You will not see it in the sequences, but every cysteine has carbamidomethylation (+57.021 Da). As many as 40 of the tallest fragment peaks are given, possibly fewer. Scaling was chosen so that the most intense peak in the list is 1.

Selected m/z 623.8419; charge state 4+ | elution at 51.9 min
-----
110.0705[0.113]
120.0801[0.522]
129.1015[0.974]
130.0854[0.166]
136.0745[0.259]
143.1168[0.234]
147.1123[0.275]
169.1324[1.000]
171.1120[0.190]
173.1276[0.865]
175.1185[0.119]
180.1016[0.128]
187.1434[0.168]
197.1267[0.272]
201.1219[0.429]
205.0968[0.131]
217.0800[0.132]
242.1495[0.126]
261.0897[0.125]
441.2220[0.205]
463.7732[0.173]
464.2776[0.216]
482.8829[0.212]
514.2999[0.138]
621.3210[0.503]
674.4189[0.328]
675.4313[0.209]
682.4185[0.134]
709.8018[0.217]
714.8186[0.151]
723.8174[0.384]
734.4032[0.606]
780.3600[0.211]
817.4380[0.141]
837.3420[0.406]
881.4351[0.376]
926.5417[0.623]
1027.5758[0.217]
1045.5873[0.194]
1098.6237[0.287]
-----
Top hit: KYETVIM[+15.9949]PVFGIATPFHIATIK, probability 0.90
Modified residues: oxidation on M7
Calculated monoisotopic mass: 2491.3549 Da
Error: -6.6 ppm
Bond coverage: 8 of 21
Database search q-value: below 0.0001
Source protein: FACT complex subunit SPT16 (SUPT16H, Q9Y5B9)
Residues: 534-555
Order not shown by the fragments: K1-V5, P8-I12, P15-F16, H17-I21
Assigned peaks: 147.1123 y1 +K; 682.4185 y6; 926.5417 y8 +PF; 463.7732 y8(2+); 1027.5758 y9 +T; 514.2999 y9(2+); 1098.6237 y10 +A; 621.3210 b5; 734.4032 b6 +I; 881.4351 b7 +M[+15.9949]; 441.2220 b7(2+); 129.1015 y1-H2O; 130.0854 y1-NH3; 817.4380 b7-CH4SO; 242.1495 internal GIA; 110.0705 imm(H); 120.0801 imm(F); 136.0745 imm(Y)

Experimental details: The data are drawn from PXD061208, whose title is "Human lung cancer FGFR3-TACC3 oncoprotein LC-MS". The sample originates from Homo sapiens. The sample: strain: A549; material: cell lysate immunoprecipitate; extract: anti-FLAG immunoprecipitation. enzyme=trypsin. Instrument: Orbitrap Exploris 480; fragmentation: HCD.